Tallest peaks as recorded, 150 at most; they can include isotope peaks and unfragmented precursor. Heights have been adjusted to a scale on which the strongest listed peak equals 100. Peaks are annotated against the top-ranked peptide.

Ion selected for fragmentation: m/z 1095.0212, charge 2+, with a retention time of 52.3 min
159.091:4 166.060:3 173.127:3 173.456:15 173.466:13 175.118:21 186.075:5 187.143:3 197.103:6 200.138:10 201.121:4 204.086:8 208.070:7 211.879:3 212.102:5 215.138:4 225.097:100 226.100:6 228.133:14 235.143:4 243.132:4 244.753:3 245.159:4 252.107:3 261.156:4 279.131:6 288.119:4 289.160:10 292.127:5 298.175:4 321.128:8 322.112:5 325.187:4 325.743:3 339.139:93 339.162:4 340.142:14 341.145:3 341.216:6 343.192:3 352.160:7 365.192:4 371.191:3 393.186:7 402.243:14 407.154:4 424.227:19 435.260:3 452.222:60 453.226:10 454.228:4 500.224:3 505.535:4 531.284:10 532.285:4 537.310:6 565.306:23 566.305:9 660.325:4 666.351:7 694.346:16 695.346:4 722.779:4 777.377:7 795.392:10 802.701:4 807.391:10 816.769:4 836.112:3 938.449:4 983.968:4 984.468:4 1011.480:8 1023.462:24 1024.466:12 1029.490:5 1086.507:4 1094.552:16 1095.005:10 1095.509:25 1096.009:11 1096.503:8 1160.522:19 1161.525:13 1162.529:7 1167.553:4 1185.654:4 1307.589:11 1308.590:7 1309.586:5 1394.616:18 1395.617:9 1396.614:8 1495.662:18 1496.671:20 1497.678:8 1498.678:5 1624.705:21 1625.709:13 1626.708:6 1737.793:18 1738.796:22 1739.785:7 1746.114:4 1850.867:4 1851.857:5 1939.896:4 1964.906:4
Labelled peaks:
175.118  y1
289.160  y2
402.243  y3
531.284  y4
660.325  y5
807.391  y6
1023.462  y8
1160.522  y9
1307.589  y10
1394.616  y11
1495.662  y12
1624.705  y13
1737.793  y14
1850.867  y15
1964.906  y16
225.097  b2
339.139  b3
452.222  b4
565.306  b5
694.346  b6
795.392  b7
1029.490  b9
321.128  b3-H2O
322.112  b3-NH3
777.377  b7-H2O
1011.480  b9-H2O
197.103  a2
424.227  a4
537.310  a5
666.351  a6
1086.507  parent-NH3^2
1095.005  parent^2
200.138  int(NI-CO)
215.138  int(LE-CO)
228.133  int(NI)
243.132  int(LE)
252.107  int(HN)
341.216  int(NIL)
365.192  int(HNI)
226.100  b2 M+1
340.142  b3 M+1
341.145  b3 M+2
453.226  b4 M+1
454.228  b4 M+2
532.285  y4 M+1
566.305  b5 M+1
695.346  b6 M+1
1024.466  y8 M+1
1095.509  parent^2 M+1
1096.009  parent^2 M+2
1096.503  parent^2 M+3
1161.525  y9 M+1
1162.529  y9 M+2
1308.590  y10 M+1
1309.586  y10 M+2
1395.617  y11 M+1
1396.614  y11 M+2
1496.671  y12 M+1
1497.678  y12 M+2
1498.678  y12 M+3
1625.709  y13 M+1
1626.708  y13 M+2
1738.796  y14 M+1
1739.785  y14 M+2
1851.857  y15 M+1
Proposed peptides:
* SHNILETSFHSEFEEINR [99%]
PTMs: none
Monoisotopic mass: 2188.0185 Da
Error: +4.3 ppm
Intensity explained: 81%
Bonds covered: 15 of 17
Observed mass: 2188.028 Da

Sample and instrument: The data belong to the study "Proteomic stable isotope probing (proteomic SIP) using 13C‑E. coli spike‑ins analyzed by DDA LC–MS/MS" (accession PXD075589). Conditions of this sample: organism: mouse gut microbiome with Escherichia coli spike-in; material: feces peptides spiked with E. coli peptides; treatment: 13C-labeled E. coli peptide spike-in; dose: 50 atom% 13C. The sample was digested using trypsin. Mass spectrometer Orbitrap Fusion, fragmentation HCD.